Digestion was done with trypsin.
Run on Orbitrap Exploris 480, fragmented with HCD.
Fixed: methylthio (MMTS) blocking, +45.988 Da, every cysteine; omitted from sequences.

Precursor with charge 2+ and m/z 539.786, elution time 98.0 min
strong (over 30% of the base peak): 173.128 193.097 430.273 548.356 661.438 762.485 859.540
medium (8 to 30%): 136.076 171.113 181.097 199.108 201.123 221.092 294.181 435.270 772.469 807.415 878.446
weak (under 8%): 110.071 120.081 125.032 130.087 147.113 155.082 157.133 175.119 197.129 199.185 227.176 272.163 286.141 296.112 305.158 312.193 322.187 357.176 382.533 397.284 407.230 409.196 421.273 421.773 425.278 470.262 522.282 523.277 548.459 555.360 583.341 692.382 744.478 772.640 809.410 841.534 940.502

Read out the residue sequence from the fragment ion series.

The precursor is at m/z 539.786, its charge is 2+, and its neutral mass is 1077.557 Da.

Series: y; read from: C-terminus; start: water plus a proton (19.018):
y1 147.113: +128.095 = K
y2 296.112: +148.999 = C(+45.99)
y3 409.196: +113.084 = L/I
y4 522.282: +113.086 = L/I
y6 692.382: +170.100 = maybe A + V, or G + L/I; order not shown
y7 807.415: +115.033 = D
y8 878.446: +71.031 = A
MH+ - last y ion: 200.12 = maybe L/I + S, or T + V; order not shown

b ions in order from the N-terminus, measured from a proton (1.007):
b2 201.123: +200.116 = maybe L/I + S, or T + V; order not shown
b3 272.163: +71.040 = A

Together the steps give {200.116}AD{170.100}LLCK, with each open stretch written as its mass. Leu and Ile weigh the same, so both are written L.

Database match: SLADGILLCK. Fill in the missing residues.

- SL: calculated 200.116, observed 200.116
- GI: calculated 170.106, observed 170.100
Its calculated mass is 1077.556 Da, and the precursor gives 1077.557.

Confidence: very high, 99%
Ion assignments: 130.09 = y1-NH3, 147.11 = y1, 173.13 = a2, 201.12 = b2, 272.16 = b3, 296.11 = y2, 409.20 = y3, 522.28 = y4, 692.38 = y6, 807.42 = y7, 878.45 = y8